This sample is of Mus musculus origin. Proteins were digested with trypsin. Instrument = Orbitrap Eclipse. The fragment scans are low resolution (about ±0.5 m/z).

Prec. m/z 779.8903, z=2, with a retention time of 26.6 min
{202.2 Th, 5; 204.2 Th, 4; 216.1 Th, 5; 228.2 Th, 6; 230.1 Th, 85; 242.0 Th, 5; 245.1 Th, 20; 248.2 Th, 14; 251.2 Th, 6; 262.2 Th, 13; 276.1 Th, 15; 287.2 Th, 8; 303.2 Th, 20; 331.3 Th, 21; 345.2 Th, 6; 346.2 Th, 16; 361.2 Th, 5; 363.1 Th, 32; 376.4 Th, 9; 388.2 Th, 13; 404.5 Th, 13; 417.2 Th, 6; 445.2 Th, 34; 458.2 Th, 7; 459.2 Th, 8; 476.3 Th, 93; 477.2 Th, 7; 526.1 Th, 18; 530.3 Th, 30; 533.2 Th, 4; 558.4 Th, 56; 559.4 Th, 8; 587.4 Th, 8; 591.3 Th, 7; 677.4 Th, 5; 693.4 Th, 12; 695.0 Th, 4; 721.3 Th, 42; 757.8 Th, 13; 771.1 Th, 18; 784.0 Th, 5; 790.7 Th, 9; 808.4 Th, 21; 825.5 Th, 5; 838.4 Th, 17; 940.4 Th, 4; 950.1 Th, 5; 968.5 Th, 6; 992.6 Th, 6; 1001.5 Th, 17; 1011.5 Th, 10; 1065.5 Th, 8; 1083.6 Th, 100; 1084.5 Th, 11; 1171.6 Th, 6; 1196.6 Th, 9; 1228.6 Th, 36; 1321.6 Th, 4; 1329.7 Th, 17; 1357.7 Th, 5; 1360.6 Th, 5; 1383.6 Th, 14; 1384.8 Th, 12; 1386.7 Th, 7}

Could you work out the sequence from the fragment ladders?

A neutral mass of 1557.766 Da follows from the precursor at m/z 779.8903 with charge 2+.

y fragments, read from the C-terminus, starting with one water and one proton (19.018):
y2 262.2: +243.2 = maybe D + Q, or E + N, or G + W, or R + S; order not shown
y3 363.1: +100.9 = T
y4 476.3: +113.2 = L/I
y5 591.3: +115.0 = D
y7 838.4: +247.1 = maybe C(+57.02) + S; order not shown
y8 1001.5: +163.1 = Y
y10 1171.6: +170.1 = maybe A + V, or G + L/I; order not shown
y11 1228.6: +57.0 = G
Mass difference, last y ion to MH+: 330.2 = T with the terminal +229.16

b ions in order from the N-terminus, measured from a proton (1.007):
b1 331.3: +330.3 = T with the terminal +229.16
b2 388.2: +56.9 = G
b3 445.2: +57.0 = G
b4 558.4: +113.2 = L/I
b5 721.3: +162.9 = Y
b6 808.4: +87.1 = S
b7 968.5: +160.1 = C(+57.02)
b8 1083.6: +115.1 = D
b9 1196.6: +113.0 = L/I
What is left from the last b ion to MH+ less water: 344.2 = a gap (residues unknown)

So far the sequence reads (tmt)-TGGLYSC(cam)DLT(243.2 Da), with masses in place of the unread parts. L is written for L/I.

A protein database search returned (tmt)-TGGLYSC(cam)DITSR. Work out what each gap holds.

- SR: calculated 243.133, observed 243.2
Its calculated mass is 1557.766 Da, and the precursor gives 1557.766.

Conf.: 99%
Fragment annotation:
y2-17	245.1
y2	262.2
a1	303.2
b1	331.3
y3-18	345.2
y3-17	346.2
y3	363.1
y6(2+)	376.4
b2	388.2
a3	417.2
b3	445.2
y4-18	458.2
y4-17	459.2
y4	476.3
y4 iso1	477.2
a4	530.3
b4	558.4
b4 iso1	559.4
y5	591.3
a5	693.4
b5	721.3
precursor-18(2+)	771.1
b6	808.4
y7	838.4
a7	940.4
b7	968.5
y8	1001.5
b8-18	1065.5
b8	1083.6
b8 iso1	1084.5
y10	1171.6
b9	1196.6
y11	1228.6